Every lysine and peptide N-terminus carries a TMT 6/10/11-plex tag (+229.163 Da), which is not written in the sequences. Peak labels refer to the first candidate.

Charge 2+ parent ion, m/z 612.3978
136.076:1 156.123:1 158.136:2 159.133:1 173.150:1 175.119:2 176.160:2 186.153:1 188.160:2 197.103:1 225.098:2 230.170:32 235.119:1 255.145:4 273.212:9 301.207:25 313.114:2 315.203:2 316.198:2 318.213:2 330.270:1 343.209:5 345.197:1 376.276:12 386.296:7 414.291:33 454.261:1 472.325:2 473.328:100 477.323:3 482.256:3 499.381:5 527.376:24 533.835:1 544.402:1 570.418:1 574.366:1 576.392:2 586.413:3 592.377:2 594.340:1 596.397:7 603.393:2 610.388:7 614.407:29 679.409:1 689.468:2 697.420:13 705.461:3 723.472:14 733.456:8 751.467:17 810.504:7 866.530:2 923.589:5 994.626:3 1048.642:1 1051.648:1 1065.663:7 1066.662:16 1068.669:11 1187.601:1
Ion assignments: {"197.103": "int SH-CO", "225.098": "int SH", "230.170": "intact tag", "235.119": "int HP", "273.212": "a1", "301.207": "b1", "376.276": "y1", "386.296": "a2", "414.291": "b2", "473.328": "y2", "499.381": "a3", "527.376": "b3", "586.413": "a4", "592.377": "y3-H2O", "596.397": "b4-H2O", "603.393": "prec-H2O²⁺", "610.388": "y3", "614.407": "b4", "679.409": "y4-H2O", "697.420": "y4", "723.472": "a5", "733.456": "b5-H2O", "751.467": "b5", "810.504": "y5", "923.589": "y6"}
Candidate: ALISHPK
ID confidence: firm
Modified residues: only the fixed ones
Calculated monoisotopic mass: 1222.7803 Da
Mass error: +0.6 ppm
Share of listed intensity explained: 79%
Bond coverage: 6 of 6
Precursor neutral mass: 1222.781 Da

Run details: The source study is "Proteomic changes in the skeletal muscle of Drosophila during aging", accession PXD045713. Species of origin: Drosophila melanogaster. Conditions of this sample: run type: fraction series; strain: w1118; material: thorax (skeletal muscle), male; mixed conditions: age 1 week and 8 weeks; fraction: 8. Proteins were digested with trypsin. Data were collected with HCD fragmentation on Orbitrap Fusion.